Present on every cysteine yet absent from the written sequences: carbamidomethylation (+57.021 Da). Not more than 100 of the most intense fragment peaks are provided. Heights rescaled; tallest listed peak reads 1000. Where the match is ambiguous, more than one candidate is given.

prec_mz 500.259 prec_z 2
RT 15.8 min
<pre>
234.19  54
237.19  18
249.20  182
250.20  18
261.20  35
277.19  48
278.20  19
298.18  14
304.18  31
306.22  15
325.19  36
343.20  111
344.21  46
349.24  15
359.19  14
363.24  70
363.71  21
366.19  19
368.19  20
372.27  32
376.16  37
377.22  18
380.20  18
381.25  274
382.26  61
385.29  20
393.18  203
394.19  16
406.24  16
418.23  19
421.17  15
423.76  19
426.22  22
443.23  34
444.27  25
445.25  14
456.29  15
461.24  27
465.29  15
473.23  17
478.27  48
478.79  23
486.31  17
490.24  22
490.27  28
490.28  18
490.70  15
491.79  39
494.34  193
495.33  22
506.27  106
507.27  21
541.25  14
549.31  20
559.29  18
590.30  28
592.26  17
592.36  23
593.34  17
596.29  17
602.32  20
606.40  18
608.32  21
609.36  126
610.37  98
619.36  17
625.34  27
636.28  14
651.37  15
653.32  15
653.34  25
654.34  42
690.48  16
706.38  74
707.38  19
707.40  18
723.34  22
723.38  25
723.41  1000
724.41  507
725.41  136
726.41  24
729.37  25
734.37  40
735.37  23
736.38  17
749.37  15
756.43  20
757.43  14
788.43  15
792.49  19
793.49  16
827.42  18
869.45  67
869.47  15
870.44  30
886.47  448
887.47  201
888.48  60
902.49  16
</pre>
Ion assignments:
234.19: y(2) +SK
381.25: y(3) +F
494.34: y(4) +I
609.36: y(5) +D
723.41: y(6) +N
886.47: y(7) +Y
277.19: b(2) +LY
506.27: b(4) +ND
592.36: y(5)-NH3
706.38: y(6)-NH3
869.45: y(7)-NH3
249.20: a(2)
478.27: a(4)
382.26: y(3) iso1
495.33: y(4) iso1
507.27: b(4) iso1
707.38: y(6)-NH3 iso1
724.41: y(6) iso1
887.47: y(7) iso1
Plausible peptides:
- LYNDIFSK, probability 0.99
Modified residues: none; Molecular formula: C47H70N10O14; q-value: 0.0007

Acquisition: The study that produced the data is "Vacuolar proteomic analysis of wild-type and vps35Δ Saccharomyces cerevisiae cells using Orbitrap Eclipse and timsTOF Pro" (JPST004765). Species of origin: Saccharomyces cerevisiae. Recorded for this sample: strain: BY4741; material: isolated vacuoles; genotype: wild type; time: stationary phase. Protein cleavage by trypsin. Expect fragment mass errors of up to 0.5 m/z.